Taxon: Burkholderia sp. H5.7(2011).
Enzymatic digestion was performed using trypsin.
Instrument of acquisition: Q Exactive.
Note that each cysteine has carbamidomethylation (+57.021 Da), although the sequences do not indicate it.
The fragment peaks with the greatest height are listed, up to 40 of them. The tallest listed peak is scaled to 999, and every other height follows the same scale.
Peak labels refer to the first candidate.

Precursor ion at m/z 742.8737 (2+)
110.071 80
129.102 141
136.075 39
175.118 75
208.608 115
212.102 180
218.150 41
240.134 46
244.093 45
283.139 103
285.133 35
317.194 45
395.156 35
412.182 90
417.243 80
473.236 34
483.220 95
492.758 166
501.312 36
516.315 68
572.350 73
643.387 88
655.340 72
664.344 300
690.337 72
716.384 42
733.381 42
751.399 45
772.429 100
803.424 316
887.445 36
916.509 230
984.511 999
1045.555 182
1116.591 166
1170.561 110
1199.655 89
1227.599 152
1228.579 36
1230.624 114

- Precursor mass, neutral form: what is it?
  1483.733 Da, calculated as (m/z − 1.00728) × 2.

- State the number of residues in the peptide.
  It has 16 residues.

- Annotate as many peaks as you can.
  175.12	y1 +R
317.19	y3 +AA
501.31	y5 +AL
572.35	y6 +A
643.39	y7 +A
772.43	y8 +E
887.45	y9 +D
984.51	y10 +P
492.76	y10²⁺
1170.56	y12 +GE
1227.60	y13 +G
240.13	b3-H2O
483.22	b6-H2O
244.09	internal GGE

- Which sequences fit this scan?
  GSLGGEPDEAAALAAR (almost certain)

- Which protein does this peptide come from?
  Methyl-accepting chemotaxis sensory transducer (tsr_2, A0AAE8NHE7, Burkholderia cepacia), residues 214 to 229; number of other genes with the same peptide: 17.

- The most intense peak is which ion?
  Peak m/z 984.511 -> y10: the last 10 residues (PDEAAALAAR), charge 1+.